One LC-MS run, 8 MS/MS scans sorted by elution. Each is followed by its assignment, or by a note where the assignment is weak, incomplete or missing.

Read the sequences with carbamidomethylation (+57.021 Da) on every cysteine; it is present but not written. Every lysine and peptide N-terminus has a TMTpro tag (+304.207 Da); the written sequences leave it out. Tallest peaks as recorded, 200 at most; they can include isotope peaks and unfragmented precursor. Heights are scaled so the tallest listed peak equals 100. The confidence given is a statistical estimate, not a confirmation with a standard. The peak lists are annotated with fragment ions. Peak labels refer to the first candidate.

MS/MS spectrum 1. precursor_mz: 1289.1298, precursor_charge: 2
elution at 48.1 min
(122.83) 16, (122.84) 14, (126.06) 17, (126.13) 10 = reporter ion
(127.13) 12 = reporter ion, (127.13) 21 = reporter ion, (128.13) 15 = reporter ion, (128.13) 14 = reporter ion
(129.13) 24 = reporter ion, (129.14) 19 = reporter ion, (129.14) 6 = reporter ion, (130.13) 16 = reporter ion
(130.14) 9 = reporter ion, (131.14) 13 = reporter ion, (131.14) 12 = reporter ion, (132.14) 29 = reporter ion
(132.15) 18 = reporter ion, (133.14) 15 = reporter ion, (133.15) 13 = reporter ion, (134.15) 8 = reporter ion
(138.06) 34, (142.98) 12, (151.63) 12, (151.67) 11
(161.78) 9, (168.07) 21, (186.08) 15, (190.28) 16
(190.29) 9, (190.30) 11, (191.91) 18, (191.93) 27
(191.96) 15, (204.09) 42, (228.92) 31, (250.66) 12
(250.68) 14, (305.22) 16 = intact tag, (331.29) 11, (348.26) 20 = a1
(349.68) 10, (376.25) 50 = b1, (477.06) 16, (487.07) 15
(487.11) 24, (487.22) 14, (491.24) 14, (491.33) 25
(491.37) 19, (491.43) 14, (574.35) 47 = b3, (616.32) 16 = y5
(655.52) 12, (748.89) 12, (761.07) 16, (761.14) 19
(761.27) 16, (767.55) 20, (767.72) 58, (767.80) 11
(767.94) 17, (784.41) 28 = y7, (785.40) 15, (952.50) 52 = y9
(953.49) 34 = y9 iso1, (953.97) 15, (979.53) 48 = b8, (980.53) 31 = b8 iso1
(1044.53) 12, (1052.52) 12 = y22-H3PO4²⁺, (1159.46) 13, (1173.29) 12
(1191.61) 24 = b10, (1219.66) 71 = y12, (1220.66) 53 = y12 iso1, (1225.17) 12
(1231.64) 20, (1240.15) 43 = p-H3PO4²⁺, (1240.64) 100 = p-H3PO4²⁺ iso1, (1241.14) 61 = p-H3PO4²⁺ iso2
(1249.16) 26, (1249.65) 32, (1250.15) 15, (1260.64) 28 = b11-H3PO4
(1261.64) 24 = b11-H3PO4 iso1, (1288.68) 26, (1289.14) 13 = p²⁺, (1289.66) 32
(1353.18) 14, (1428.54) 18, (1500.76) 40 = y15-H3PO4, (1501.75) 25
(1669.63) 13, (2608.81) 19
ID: APTPGGGHPDS(ph)PGLPAPAGQQQR, probability 90%
Calculated mass: 2576.2458 Da | Source protein: Amyloid-beta A4 precursor protein-binding family A member 1 (Apba1, B2RUJ5) | Residues: 307-329 | Measured neutral mass: 2576.245 Da

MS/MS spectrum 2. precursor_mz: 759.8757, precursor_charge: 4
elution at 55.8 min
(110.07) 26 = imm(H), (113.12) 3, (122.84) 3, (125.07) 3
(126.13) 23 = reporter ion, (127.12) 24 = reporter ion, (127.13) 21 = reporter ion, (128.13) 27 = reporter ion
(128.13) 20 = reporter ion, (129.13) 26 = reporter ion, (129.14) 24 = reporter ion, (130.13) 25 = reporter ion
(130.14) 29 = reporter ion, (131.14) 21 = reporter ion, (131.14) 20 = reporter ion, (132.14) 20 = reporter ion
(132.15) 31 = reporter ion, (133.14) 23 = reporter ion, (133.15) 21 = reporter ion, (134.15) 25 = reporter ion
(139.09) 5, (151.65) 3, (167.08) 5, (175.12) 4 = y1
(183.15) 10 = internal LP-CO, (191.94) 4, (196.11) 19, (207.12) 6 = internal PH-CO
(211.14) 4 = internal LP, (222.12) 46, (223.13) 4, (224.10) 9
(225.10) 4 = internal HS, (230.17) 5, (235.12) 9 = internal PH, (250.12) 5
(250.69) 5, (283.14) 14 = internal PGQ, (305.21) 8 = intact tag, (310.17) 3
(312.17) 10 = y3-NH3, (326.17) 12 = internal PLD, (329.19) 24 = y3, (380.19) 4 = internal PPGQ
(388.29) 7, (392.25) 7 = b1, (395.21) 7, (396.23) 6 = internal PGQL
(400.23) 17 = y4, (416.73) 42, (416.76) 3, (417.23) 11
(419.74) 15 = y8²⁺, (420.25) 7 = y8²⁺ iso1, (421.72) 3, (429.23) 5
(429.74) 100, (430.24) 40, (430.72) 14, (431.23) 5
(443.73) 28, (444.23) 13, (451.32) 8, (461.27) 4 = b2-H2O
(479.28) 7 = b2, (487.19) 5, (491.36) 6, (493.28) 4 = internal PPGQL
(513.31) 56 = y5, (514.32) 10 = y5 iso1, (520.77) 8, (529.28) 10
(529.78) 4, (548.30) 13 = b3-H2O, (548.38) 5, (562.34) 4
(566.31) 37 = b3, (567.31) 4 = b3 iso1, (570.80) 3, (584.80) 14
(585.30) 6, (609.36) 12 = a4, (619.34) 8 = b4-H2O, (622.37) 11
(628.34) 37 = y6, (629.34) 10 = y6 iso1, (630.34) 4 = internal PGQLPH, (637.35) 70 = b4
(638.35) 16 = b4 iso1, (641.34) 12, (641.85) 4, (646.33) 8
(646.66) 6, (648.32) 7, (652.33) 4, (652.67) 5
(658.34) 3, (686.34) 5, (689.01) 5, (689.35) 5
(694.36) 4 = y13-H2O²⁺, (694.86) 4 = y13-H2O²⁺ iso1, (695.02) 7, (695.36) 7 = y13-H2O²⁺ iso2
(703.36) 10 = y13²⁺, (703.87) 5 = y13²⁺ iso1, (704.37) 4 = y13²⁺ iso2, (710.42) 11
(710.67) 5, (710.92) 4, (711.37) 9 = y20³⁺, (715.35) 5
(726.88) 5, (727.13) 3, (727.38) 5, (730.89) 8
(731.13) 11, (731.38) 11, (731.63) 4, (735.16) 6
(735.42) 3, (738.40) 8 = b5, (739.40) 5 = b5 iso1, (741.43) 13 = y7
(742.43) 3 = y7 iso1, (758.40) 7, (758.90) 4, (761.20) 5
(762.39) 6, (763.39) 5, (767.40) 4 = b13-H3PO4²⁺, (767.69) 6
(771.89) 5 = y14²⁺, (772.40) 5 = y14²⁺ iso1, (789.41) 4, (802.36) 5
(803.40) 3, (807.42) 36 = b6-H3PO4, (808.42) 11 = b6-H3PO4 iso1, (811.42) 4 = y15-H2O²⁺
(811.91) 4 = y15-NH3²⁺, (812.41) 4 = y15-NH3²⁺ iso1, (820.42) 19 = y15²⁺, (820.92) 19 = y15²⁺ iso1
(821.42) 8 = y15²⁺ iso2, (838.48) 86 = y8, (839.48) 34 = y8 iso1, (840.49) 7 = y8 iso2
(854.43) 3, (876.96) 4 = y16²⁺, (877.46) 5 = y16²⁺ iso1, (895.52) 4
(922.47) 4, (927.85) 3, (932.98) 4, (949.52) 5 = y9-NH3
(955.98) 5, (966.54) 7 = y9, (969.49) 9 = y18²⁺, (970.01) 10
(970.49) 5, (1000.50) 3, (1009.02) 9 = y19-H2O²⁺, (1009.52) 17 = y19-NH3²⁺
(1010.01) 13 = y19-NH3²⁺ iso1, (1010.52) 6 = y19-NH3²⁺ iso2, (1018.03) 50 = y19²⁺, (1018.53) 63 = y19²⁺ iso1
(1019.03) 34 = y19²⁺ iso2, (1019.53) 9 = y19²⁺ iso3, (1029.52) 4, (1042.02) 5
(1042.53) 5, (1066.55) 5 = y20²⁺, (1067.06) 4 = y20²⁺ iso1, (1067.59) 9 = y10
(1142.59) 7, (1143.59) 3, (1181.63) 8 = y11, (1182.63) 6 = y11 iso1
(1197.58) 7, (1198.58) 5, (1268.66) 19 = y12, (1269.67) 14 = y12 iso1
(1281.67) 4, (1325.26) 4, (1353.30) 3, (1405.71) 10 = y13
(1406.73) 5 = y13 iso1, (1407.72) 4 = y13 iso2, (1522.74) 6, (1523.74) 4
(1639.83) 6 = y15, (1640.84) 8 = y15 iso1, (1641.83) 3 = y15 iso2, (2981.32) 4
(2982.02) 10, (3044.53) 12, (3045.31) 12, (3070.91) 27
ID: SSSATS(ph)PPGQLPHHSNTQPLDLAPGR, probability 98%
Calculated mass: 3035.4787 Da | Source protein: Ataxin-1-like (Atxn1l, P0C7T6) | Residues: 201-226 | Measured neutral mass: 3035.474 Da

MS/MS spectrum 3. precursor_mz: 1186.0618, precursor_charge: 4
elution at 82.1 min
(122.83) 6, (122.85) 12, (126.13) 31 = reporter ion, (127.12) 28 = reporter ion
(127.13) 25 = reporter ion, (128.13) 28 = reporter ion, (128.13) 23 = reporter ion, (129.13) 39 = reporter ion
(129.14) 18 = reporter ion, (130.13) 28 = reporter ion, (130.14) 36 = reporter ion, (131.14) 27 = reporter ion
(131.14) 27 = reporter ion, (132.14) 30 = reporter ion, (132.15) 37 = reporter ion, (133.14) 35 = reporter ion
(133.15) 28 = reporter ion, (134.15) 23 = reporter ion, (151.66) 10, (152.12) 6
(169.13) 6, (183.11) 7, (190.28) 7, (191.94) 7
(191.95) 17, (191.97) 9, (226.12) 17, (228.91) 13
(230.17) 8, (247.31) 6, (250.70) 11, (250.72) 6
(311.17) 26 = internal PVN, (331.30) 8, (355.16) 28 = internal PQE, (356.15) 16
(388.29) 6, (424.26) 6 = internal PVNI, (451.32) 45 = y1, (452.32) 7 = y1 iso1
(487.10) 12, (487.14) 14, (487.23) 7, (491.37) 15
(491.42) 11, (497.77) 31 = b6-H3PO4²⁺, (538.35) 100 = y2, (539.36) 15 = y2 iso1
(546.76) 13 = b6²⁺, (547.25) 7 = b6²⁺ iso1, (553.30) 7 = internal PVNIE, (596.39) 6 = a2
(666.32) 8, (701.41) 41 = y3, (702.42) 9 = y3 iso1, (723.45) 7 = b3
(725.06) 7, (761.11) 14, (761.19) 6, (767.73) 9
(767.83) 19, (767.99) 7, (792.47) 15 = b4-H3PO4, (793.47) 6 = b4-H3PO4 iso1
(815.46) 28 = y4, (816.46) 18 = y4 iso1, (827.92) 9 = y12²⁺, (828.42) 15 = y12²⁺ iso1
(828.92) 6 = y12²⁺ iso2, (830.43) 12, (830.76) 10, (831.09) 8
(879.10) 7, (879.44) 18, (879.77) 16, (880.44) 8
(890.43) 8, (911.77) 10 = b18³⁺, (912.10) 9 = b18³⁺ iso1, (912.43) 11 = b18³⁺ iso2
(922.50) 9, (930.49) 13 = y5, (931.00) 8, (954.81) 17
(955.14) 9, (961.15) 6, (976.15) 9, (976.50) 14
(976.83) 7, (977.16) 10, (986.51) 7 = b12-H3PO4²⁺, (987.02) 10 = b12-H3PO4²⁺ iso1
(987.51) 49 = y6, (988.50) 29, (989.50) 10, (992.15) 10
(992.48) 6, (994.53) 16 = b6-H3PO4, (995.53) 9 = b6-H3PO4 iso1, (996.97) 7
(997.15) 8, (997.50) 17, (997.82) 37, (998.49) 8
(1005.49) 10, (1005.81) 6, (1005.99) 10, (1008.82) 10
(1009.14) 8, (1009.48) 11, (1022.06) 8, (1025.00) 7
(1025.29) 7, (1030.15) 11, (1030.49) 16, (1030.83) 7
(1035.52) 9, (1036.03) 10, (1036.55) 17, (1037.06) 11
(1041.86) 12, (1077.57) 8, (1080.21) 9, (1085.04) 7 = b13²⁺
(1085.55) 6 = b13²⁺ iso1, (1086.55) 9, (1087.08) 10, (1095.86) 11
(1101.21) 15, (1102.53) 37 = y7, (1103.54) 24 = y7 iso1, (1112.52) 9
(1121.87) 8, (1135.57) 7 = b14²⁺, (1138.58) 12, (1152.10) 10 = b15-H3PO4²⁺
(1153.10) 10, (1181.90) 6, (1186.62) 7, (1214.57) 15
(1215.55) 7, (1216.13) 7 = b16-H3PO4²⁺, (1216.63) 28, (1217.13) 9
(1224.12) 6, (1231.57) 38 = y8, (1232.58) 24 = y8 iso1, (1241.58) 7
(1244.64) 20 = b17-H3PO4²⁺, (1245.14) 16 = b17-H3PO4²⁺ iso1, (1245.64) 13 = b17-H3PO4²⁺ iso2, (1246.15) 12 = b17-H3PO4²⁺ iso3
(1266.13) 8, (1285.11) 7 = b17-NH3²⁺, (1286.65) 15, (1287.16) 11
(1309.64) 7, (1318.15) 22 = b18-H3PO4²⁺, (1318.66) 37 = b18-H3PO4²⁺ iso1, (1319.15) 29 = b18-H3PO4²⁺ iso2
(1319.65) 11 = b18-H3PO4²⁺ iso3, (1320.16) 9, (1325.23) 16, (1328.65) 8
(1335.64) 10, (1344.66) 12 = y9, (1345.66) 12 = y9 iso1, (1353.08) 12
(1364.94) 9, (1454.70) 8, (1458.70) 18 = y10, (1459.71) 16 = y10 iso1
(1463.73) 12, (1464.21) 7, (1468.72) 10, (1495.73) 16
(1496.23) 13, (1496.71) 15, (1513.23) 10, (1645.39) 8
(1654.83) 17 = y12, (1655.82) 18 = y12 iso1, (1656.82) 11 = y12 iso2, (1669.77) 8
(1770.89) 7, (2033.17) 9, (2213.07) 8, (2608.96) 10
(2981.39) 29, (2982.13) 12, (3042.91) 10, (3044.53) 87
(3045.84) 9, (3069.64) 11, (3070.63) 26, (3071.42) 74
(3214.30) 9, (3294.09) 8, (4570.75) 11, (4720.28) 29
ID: RYVS(ph)SDGTEKEEVTMQGM(ox)PQEPVNIEDGDNYSK, probability 65%; alternatively RYVSS(ph)DGTEKEEVTMQGM(ox)PQEPVNIEDGDNYSK, probability 30%
The peaks do not settle the modification site.
Source protein: Ankyrin-2 (Ank2, Q8C8R3) | Residues: 3847-3879 | Measured neutral mass: 4740.218 Da

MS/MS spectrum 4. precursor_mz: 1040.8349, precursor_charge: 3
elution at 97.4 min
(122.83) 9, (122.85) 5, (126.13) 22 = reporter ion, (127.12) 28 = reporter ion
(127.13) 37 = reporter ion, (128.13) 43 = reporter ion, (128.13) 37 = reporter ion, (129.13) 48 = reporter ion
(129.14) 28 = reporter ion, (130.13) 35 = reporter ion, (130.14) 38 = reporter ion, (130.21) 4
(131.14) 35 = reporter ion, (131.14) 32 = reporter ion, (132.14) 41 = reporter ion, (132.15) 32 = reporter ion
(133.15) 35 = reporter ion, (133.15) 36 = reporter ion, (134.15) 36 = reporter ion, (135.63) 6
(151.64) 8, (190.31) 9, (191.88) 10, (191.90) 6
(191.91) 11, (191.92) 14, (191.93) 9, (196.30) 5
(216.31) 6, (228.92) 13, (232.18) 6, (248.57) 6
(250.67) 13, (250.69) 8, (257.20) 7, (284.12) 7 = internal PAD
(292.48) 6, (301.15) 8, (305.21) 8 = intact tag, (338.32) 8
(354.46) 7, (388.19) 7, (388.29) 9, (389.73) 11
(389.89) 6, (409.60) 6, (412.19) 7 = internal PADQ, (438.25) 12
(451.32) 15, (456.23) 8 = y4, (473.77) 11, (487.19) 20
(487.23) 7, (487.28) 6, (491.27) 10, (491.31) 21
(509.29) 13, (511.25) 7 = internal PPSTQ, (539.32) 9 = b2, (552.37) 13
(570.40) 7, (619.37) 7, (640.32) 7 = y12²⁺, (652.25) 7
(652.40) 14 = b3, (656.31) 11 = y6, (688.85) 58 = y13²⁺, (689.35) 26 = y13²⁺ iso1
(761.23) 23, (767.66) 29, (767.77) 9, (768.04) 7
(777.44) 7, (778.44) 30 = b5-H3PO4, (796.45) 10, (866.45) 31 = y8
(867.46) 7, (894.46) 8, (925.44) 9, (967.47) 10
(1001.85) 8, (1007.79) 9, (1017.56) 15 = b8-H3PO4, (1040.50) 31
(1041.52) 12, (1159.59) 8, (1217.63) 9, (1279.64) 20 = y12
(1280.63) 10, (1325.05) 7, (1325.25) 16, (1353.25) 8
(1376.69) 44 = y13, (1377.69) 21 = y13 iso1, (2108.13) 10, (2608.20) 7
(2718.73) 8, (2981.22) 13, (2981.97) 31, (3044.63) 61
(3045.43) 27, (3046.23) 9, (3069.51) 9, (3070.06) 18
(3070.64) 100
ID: SFLGS(ph)PAAMSPADQPPSTQPLAEGSHR, probability 90%
Calculated mass: 3119.4708 Da | Source protein: Calmodulin-regulated spectrin-associated protein 1 (Camsap1, A2AHC3) | Residues: 370-396 | Measured neutral mass: 3119.483 Da

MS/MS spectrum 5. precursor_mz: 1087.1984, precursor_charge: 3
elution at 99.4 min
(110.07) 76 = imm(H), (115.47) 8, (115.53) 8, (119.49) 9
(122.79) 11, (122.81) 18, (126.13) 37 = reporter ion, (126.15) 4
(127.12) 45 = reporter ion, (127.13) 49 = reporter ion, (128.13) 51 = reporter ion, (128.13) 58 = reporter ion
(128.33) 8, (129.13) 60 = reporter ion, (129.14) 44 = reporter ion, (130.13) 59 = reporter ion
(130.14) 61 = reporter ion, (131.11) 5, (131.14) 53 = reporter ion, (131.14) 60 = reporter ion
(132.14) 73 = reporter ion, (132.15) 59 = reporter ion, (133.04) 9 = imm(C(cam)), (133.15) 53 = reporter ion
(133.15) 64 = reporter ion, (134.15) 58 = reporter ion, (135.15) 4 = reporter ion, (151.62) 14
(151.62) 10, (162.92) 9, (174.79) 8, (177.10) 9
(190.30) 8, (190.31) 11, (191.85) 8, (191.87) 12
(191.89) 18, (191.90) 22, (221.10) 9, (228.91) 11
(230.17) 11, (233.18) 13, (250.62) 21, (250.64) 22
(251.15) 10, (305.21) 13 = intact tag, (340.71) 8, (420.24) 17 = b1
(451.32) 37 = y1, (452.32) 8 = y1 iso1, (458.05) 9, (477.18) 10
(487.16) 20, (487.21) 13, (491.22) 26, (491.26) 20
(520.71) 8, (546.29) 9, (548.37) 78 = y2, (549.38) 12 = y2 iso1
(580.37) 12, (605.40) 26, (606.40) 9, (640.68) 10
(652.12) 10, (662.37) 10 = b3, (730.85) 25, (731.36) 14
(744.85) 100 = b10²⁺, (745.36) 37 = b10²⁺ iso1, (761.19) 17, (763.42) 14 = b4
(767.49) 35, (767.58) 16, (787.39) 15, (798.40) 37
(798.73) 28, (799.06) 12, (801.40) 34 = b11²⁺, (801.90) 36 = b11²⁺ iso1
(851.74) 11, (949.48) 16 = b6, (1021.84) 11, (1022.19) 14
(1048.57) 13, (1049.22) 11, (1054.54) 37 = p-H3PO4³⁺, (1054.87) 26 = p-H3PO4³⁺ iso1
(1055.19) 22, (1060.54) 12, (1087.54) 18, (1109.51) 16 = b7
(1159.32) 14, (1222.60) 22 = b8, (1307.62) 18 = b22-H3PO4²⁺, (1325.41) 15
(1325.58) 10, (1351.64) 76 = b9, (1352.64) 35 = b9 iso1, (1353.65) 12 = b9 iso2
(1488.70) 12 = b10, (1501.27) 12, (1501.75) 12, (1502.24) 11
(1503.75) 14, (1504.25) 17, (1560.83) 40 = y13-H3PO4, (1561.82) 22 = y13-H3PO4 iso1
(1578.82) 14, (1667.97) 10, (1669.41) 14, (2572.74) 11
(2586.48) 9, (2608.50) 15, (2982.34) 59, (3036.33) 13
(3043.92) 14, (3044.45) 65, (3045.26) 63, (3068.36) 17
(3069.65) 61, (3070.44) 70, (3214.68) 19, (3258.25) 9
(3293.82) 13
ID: DEITGECLEHLPSSIETGGSQS(ph)PK, probability 80%; alternatively DEITGECLEHLPSSIETGGS(ph)QSPK, probability 5%
The peaks do not settle the modification site.
Source protein: Protein artemis (Dclre1c, Q8K4J0) | Residues: 499-522 | Measured neutral mass: 3258.573 Da

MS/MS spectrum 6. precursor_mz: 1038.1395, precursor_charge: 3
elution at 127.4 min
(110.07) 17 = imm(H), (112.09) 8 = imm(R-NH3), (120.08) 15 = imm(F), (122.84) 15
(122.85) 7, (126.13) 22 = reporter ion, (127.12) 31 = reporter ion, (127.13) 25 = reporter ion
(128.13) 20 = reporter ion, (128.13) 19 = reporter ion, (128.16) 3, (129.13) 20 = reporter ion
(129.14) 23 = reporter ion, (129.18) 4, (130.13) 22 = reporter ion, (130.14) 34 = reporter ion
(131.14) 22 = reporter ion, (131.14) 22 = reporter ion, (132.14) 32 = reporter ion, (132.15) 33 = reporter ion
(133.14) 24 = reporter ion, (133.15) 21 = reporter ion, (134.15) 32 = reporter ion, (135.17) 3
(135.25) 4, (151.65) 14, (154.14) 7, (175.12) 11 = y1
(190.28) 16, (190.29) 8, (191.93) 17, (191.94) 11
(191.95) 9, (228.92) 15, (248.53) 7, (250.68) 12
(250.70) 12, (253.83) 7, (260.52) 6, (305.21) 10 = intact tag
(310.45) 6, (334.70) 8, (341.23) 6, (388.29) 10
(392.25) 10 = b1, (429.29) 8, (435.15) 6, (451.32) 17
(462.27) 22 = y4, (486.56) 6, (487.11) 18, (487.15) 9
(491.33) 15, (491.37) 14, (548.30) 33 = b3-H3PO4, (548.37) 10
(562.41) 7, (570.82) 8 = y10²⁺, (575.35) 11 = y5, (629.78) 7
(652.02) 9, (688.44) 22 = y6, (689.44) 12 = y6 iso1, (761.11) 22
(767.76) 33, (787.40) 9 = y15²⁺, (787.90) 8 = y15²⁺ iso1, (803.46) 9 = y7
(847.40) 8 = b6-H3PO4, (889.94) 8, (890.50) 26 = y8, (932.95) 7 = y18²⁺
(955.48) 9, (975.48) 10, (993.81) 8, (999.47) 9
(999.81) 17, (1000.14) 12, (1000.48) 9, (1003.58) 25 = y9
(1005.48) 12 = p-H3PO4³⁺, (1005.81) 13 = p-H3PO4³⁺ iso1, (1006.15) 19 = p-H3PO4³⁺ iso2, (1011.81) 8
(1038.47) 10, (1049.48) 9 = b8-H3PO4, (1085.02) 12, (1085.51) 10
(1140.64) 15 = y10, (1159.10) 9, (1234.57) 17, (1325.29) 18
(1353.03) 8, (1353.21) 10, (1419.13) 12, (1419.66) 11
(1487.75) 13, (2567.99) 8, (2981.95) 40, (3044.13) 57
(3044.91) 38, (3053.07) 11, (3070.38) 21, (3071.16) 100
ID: SSS(ph)PSDSDTSGFSSGSDHLSDLISSLR, probability 70%; alternatively SS(ph)SPSDSDTSGFSSGSDHLSDLISSLR, probability 15%; alternatively SSSPS(ph)DSDTSGFSSGSDHLSDLISSLR, probability 10%
The peaks do not settle the modification site.
Source protein: Cytoplasmic polyadenylation element-binding protein 1 (Cpeb1, P70166) | Residues: 179-205 | Measured neutral mass: 3111.397 Da

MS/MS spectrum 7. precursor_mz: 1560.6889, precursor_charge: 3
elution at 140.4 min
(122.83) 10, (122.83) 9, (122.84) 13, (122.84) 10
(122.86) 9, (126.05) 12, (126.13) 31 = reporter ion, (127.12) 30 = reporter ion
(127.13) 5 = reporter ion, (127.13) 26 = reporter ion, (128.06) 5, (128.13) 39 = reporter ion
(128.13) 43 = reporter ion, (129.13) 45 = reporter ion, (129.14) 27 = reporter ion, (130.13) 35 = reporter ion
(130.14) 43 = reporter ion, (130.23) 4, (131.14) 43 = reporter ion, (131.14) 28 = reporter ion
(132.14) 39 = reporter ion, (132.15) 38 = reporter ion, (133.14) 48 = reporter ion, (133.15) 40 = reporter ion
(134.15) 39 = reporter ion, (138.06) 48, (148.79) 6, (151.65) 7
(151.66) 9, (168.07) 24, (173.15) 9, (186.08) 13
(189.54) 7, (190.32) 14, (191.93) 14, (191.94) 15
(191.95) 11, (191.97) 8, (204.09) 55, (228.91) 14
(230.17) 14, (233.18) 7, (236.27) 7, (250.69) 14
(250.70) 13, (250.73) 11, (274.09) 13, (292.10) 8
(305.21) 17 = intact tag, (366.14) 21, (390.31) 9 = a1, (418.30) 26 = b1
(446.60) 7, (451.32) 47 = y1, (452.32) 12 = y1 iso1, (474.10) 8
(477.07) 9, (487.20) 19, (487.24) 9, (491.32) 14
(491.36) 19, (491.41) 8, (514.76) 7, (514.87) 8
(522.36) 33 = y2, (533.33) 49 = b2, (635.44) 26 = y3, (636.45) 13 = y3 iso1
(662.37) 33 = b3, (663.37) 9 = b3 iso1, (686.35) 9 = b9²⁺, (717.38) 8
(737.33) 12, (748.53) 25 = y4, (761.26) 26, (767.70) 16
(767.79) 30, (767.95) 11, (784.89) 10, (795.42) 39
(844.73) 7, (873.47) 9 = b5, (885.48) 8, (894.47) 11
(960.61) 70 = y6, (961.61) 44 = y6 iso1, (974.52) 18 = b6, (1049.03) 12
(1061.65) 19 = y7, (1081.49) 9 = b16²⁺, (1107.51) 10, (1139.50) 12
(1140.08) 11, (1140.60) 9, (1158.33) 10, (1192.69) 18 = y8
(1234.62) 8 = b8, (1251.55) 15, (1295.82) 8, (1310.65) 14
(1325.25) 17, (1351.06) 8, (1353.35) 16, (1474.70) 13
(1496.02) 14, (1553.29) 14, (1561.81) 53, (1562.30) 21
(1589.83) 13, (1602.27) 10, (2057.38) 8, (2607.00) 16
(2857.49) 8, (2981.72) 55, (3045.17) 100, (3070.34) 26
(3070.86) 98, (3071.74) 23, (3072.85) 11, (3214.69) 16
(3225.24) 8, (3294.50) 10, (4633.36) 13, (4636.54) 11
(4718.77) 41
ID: IDEPNTPYHNM(ox)IGDDEDAYS(ph)DS(ph)EGNEVMTPDILAK, probability 45%; alternatively IDEPNTPYHNM(ox)IGDDEDAY(ph)SDS(ph)EGNEVMTPDILAK, probability 20%; alternatively IDEPNTPYHNM(ox)IGDDEDAY(ph)S(ph)DSEGNEVMTPDILAK, probability 20%
The peaks do not settle the modification site.
Measured neutral mass: 4679.045 Da

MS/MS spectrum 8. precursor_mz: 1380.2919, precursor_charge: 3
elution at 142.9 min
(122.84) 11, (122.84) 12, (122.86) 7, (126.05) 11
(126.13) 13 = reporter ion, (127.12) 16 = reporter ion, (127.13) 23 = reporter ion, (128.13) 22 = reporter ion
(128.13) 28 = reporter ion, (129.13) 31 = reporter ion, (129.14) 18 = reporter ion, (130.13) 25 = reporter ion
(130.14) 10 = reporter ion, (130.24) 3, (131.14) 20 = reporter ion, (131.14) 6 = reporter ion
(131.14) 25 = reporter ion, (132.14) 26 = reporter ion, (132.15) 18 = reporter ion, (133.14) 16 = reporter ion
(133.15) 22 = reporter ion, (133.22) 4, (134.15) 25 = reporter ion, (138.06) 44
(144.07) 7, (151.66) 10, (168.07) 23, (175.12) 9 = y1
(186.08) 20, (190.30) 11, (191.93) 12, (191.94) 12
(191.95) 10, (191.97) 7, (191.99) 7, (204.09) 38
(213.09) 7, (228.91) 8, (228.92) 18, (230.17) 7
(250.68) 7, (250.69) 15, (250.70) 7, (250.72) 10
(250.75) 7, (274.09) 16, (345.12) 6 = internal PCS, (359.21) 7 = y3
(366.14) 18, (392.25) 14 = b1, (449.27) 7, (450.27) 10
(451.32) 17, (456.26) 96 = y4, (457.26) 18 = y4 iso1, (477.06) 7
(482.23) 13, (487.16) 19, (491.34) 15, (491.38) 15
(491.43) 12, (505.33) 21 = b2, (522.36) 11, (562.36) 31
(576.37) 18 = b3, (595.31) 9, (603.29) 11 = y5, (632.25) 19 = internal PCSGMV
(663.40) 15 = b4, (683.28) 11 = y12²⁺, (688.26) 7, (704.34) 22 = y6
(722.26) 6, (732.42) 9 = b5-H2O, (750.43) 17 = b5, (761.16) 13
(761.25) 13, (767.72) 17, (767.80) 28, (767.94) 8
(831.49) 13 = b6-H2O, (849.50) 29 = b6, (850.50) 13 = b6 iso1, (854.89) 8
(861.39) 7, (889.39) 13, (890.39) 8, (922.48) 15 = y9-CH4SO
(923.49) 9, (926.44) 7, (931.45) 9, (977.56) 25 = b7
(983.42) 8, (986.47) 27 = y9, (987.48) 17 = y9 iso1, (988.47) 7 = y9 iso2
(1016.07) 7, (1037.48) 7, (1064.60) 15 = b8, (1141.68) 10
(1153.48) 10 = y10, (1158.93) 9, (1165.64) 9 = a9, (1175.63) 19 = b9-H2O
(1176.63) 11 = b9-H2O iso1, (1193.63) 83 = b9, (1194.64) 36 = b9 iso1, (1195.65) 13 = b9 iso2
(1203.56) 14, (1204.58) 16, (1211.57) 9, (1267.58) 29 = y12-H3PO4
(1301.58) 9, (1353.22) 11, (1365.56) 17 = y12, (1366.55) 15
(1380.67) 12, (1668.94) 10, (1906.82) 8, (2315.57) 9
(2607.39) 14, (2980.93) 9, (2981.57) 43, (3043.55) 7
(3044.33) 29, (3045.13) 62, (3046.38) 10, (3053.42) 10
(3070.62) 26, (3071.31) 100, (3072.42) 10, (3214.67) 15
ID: SIASSVQSEPCSGMVSGIIS(ph)PSDLPDS(ph)PGQTM(ox)PPSR, probability 60%; alternatively SIASSVQSEPCSGMVS(ph)GIISPSDLPDS(ph)PGQTM(ox)PPSR, probability 15%; alternatively SIASSVQSEPCS(ph)GMVSGIISPSDLPDS(ph)PGQTM(ox)PPSR, probability 15%; alternatively SIASSVQSEPCSGMVSGIISPS(ph)DLPDS(ph)PGQTM(ox)PPSR, probability 5%
The peaks do not settle the modification site.
Source protein: Adenomatous polyposis coli protein (Apc, Q61315) | Residues: 1399-1434 | Measured neutral mass: 4137.854 Da

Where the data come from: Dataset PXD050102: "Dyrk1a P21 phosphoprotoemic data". The specimen is from Mus musculus. Experimental condition: material: whole brain; time: postnatal day 21; extract: phosphopeptide immunoaffinity enrichment. Digestion: trypsin. The mass spectrometer used was Orbitrap Fusion, with HCD as the fragmentation method.